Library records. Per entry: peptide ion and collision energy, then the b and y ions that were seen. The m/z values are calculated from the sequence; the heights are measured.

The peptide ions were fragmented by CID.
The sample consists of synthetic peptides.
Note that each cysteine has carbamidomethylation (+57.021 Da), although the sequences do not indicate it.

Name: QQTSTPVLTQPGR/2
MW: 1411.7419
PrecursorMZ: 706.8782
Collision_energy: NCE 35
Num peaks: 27
232.140 2 y2
257.124 28 b2
329.193 310 y3
336.195 1 y6 2+
358.172 14 b3
434.256 56 y8 2+
445.204 9 b4
457.252 221 y4
484.780 24 y9 2+
528.296 70 y10 2+
546.252 61 b5
558.299 269 y5
578.820 17 y11 2+
642.849 22 y12 2+
643.305 22 b6
671.383 289 y6
742.373 12 b7
770.452 23 y7
855.457 22 b8
867.505 999 y8
956.505 31 b9
968.552 86 y9
1055.584 71 y10
1084.563 54 b10
1156.632 129 y11
1181.616 1 b11
1238.638 4 b12

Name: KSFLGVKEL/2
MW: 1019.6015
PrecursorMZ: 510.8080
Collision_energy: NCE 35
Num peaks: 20
216.134 19 b2
261.145 56 y2
267.158 12 b5 2+
273.168 4 y5 2+
316.692 4 b6 2+
363.203 31 b3
389.239 190 y3
403.245 17 y7 2+
445.261 999 b8 2+
446.761 49 y8 2+
476.287 93 b4
488.308 161 y4
533.308 21 b5
545.329 153 y5
632.377 285 b6
658.413 81 y6
760.472 428 b7
805.482 92 y7
889.514 172 b8
892.514 271 y8

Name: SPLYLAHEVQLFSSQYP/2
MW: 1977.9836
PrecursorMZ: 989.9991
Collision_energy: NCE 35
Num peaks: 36
279.134 4 y2
298.176 1 b3
407.193 3 y3
461.239 1 b4
494.225 9 y4
569.798 3 b10 2+
574.324 3 b5
581.257 29 y5
626.340 17 b11 2+
645.361 2 b6
699.874 44 b12 2+
728.325 42 y6
743.390 24 b13 2+
782.420 4 b7
786.906 8 b14 2+
841.409 61 y7
841.415 61 y14 2+
850.936 97 b15 2+
897.957 2 y15 2+
911.462 10 b8
932.467 999 b16 2+
946.483 5 y16 2+
969.468 25 y8
1010.531 56 b9
1068.536 2 y9
1138.589 64 b10
1197.579 1 y10
1251.673 159 b11
1334.638 3 y11
1398.742 213 b12
1405.675 2 y12
1485.774 34 b13
1518.759 1 y13
1572.806 9 b14
1700.864 35 b15
1863.928 2 b16

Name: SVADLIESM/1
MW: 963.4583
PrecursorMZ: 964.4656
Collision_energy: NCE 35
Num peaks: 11
366.133 27 y3
373.172 71 b4
479.217 80 y4
486.256 366 b5
592.301 51 y5
599.340 681 b6
707.328 80 y6
728.383 999 b7
778.365 241 y7
815.415 854 b8
877.434 3 y8